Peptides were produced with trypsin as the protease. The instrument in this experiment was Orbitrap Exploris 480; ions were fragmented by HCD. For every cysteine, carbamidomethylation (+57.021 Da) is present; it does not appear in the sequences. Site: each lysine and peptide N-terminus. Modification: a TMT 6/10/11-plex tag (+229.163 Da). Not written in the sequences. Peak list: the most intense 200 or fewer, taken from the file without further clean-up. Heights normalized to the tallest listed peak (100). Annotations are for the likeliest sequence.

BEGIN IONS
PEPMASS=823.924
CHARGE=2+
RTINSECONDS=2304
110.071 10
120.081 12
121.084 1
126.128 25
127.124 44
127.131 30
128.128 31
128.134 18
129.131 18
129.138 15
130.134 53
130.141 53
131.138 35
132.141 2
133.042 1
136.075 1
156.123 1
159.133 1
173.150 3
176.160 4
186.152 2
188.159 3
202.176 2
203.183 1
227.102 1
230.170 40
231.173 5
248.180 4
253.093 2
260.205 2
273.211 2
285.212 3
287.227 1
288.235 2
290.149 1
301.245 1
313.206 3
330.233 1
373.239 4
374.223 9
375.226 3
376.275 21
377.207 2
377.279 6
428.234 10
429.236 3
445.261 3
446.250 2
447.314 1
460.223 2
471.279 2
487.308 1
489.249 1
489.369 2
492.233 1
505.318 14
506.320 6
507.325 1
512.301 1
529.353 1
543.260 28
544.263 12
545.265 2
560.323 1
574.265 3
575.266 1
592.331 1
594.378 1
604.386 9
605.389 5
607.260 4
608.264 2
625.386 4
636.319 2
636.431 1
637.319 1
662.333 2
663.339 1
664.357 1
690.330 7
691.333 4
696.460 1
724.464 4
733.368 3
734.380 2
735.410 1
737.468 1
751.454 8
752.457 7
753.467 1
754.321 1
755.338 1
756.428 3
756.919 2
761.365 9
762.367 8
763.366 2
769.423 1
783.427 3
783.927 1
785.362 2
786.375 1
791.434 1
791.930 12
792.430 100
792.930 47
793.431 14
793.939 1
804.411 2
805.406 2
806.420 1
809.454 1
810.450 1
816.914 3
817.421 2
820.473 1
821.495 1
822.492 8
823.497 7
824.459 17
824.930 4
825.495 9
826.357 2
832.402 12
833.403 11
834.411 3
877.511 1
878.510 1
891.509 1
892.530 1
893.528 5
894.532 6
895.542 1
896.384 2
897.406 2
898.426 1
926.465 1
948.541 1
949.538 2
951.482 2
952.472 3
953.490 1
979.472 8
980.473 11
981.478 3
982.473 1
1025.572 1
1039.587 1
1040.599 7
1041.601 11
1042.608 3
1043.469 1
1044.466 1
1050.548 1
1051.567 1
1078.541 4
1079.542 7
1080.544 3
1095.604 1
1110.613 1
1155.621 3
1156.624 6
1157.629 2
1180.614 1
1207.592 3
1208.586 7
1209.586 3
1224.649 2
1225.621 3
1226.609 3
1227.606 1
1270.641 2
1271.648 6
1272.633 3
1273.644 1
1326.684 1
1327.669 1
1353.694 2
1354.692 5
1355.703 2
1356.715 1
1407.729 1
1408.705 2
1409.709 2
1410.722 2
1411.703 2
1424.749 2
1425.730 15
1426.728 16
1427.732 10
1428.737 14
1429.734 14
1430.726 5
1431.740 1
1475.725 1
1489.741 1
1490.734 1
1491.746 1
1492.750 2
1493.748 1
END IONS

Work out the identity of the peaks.
reporter = 130.141, reporter = 130.134, reporter = 127.124, whole tag = 230.170, reporter = 131.138, reporter = 128.128, reporter = 127.131, b3-CH4SO = 543.260, reporter = 126.128, y1 = 376.275, reporter = 129.131, reporter = 128.134, reporter = 129.138, y2 = 505.318, imm F = 120.081, b3-CH4SO 13C = 544.263, p-CH4SO^2 = 791.930, b6-CH4SO = 832.402, b6-CH4SO 13C = 833.403, b2-CH4SO = 428.234, y3 = 604.386, b5-CH4SO = 761.365, y4 = 751.454, b7-CH4SO = 979.472, b5-CH4SO 13C = 762.367, y4 13C = 752.457, b4-CH4SO = 690.330, y7 = 1040.599, y2 13C = 506.320, y1 13C = 377.279, whole tag 13C = 231.173, y3 13C = 605.389, y6 = 893.528, b8-CH4SO = 1078.541, b4-CH4SO 13C = 691.333, b3 = 607.260, b2-CH4SO 13C = 429.236, b6-CH4SO 13C2 = 834.411, y8 = 1155.621, reporter 13C = 132.141, b3 13C = 608.264, b5-CH4SO 13C2 = 763.366, y9 = 1270.641, b3-CH4SO 13C2 = 545.265, b1 = 377.207, y4 13C2 = 753.467, b2 = 492.233, imm F 13C = 121.084, b4 = 754.321, y2-H2O = 487.308, y2 13C2 = 507.325, b7 = 1043.469

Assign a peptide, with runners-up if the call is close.
M[Oxidation]DDFAAFVEK
Match confidence: 90%

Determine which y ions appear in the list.
y1, y2, y3, y4, y6, y7, y8 and y9.

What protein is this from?
Albumin (ALB, P02768), residues 572 to 581.